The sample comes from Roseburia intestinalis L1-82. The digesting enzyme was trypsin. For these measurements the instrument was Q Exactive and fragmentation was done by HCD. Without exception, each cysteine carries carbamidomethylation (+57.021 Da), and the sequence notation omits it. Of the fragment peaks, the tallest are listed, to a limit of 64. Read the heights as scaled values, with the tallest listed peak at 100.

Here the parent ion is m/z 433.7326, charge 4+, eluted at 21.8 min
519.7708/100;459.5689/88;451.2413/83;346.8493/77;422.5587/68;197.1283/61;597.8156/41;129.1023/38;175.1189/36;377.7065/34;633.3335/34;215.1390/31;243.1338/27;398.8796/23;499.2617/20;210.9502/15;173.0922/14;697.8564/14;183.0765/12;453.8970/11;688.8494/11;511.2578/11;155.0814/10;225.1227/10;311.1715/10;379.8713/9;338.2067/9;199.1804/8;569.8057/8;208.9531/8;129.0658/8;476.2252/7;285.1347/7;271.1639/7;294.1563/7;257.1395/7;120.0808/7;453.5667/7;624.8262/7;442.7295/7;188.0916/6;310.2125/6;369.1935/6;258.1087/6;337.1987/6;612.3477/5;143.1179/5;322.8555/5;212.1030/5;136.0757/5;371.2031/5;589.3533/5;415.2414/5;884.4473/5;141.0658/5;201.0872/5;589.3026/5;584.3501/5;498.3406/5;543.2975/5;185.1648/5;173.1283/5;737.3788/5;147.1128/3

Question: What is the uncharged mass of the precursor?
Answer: It is 1730.901 Da, since (m/z − 1.00728) × 4 gives that value.

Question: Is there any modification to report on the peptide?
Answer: Modified: yes (cyclisation to pyroglutamate on the N-terminus).

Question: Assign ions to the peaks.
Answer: 175.1189 y1; 377.7065 y6^2; 451.2413 y7^2; 519.7708 y8^2; 346.8493 y8^3; 379.8713 y9^3; 597.8156 y10^2; 398.8796 y10^3; 633.3335 y11^2; 422.5587 y11^3; 697.8564 y12^2; 225.1227 b2; 338.2067 b3; 415.2414 y3-NH3; 543.2975 y4-NH3; 737.3788 y6-NH3; 369.1935 y6-NH3^2; 884.4473 y7-NH3; 442.7295 y7-NH3^2; 511.2578 y8-NH3^2; 589.3026 y10-NH3^2; 624.8262 y11-NH3^2; 688.8494 y12-H2O^2; 197.1283 a2; 310.2125 a3; 129.0658 internal AG; 173.0922 internal EA-CO; 183.0765 internal EA-H2O; 201.0872 internal EA; 215.1390 internal LE-CO; 243.1338 internal LE; 257.1395 internal HF-CO; 258.1087 internal EAG; 285.1347 internal HF; 294.1563 internal GVH; 120.0808 imm(F)

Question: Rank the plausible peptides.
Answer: [Gln->pyro-Glu]-QLLEAGVHFGHQTRR (0.99)

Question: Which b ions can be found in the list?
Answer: b2 and b3.

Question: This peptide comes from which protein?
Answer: Small ribosomal subunit protein uS2 (rpsB, A0AAQ2UBM2), residues 8 to 22.